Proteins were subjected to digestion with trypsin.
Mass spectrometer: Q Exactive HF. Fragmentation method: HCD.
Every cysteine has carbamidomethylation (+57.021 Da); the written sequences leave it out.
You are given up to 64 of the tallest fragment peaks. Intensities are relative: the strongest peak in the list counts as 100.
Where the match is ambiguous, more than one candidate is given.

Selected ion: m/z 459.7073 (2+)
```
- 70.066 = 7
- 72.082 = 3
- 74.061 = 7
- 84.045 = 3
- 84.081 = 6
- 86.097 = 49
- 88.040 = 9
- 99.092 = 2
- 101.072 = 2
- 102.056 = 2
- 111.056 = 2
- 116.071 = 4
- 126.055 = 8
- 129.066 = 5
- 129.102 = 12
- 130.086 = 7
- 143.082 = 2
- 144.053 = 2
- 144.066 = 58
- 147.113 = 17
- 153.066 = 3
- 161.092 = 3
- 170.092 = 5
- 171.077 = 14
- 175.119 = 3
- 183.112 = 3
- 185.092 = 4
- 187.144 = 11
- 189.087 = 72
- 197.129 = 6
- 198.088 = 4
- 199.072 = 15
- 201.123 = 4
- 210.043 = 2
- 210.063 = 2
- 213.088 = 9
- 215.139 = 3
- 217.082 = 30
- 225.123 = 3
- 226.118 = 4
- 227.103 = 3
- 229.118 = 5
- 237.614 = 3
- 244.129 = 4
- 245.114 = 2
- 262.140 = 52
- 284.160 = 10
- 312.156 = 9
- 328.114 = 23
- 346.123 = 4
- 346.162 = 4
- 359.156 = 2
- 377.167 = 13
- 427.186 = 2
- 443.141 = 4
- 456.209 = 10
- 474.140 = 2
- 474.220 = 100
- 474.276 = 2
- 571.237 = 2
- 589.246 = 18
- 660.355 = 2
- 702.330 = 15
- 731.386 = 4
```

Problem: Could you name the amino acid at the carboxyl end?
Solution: Lysine (K)

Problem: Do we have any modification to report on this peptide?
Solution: Modifications to report: none.

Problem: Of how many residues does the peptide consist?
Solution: Length: 8 residues.

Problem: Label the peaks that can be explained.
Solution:
* 474.22 = y4
* 189.09 = a2
* 262.14 = y2
* 86.10 = L/I immonium
* 217.08 = b2
* 328.11 = internal DPD
* 589.25 = y5
* 147.11 = y1
* 702.33 = y6
* 199.07 = b2-H2O
* 377.17 = y3
* 129.10 = y1-H2O
* 187.14 = internal TL-CO
* 456.21 = y4-H2O
* 312.16 = b3-H2O
* 213.09 = internal DP
* 88.04 = a1
* 70.07 = P immonium
* 74.06 = T immonium
* 130.09 = y1-NH3
* 84.08 = K-NH3 immonium
* 197.13 = internal TL-H2O
* 229.12 = internal LD
* 201.12 = internal LD-CO
* 244.13 = y2-H2O
* 443.14 = internal DPDD
* 185.09 = internal DP-CO
* 215.14 = internal TL
* 237.61 = y4²⁺
* 427.19 = b4-H2O
* 245.11 = y2-NH3
* 571.24 = y5-H2O
* 359.16 = y3-H2O

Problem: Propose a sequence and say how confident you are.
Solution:
  DTLDPDDK (confidence 99%)

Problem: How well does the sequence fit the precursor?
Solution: The computed m/z is 459.7062; the error is therefore +2.4 ppm.